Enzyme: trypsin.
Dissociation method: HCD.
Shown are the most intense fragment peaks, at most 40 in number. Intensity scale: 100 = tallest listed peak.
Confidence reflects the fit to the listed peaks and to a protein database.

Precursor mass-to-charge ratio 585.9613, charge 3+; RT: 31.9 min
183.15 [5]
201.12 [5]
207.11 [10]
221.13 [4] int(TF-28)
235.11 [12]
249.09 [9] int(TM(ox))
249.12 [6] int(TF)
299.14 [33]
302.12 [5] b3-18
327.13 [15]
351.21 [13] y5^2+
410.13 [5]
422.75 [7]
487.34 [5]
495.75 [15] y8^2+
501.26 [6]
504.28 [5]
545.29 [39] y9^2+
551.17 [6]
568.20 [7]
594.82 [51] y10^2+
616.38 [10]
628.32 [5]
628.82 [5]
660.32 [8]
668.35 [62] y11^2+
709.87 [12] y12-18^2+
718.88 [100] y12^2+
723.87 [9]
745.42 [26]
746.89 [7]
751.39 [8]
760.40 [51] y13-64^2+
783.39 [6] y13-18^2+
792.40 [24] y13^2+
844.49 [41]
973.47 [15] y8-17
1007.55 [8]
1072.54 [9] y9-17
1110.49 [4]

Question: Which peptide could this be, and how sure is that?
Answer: ATM(ox)TFVVSSDREIQR (0.99)

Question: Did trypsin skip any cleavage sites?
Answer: The peptide has 1, after R11.

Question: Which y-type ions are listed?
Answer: y5, y8, y9, y10, y11, y12 and y13.